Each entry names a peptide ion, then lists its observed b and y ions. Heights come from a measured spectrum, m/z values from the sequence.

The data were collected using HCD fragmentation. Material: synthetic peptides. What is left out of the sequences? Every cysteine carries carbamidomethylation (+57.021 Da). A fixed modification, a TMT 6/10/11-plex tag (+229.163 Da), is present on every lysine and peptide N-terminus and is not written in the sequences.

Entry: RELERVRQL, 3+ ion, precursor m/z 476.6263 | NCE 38
132.102	187	y1
193.639	187	b1++
258.161	250	b2++
336.219	375	y5++
379.224	312	b4++
386.271	187	b1
400.741	437	y6++
416.262	187	y3
457.274	999	b5++
506.809	250	b6++
515.330	624	y4
521.804	187	y8++
584.859	187	b7++
757.441	125	b4

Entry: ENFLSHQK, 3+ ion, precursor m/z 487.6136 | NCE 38
321.200	400	y3++
359.213	120	b1
364.716	110	y4++
376.276	749	y1
421.258	10	y5++
473.256	589	b2
479.253	40	b6++
504.334	999	y2
543.282	50	b7++
620.324	809	b3
641.393	180	y3
728.425	210	y4
733.408	350	b4
820.440	410	b5
841.509	20	y5
957.499	20	b6

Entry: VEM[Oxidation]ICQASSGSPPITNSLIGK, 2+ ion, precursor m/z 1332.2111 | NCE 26
329.239	220	b1
376.276	210	y1
433.297	999	y2
458.281	190	b2
546.381	290	y3
605.317	70	b3
659.465	90	y4
718.401	210	b4
746.497	160	y5
860.540	140	y6
878.431	130	b5
961.588	220	y7
1006.490	120	b6
1077.527	230	b7
1164.559	150	b8
1171.725	90	y9
1251.591	120	b9
1268.778	949	y10
1355.810	80	y11
1395.645	500	b11
1412.831	130	y12
1499.863	110	y13

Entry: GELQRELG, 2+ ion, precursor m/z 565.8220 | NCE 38
189.123	270	y2
287.192	120	b1
407.243	719	b5++
416.234	859	b2
471.764	599	b6++
474.267	90	y4
528.306	220	b7++
529.318	999	b3
602.326	70	y5
657.377	569	b4
715.410	330	y6
844.452	80	y7

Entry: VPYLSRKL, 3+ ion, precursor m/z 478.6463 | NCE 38
132.102	40	y1
323.234	20	y3++
329.239	789	b1
366.750	30	y4++
423.292	30	y5++
426.291	70	b2
473.290	90	b6++
489.360	230	y2
504.824	40	y6++
553.350	999	y7++
589.355	480	b3
702.439	70	b4
732.493	20	y4
789.471	30	b5
845.577	10	y5
1008.640	20	y6
1105.693	90	y7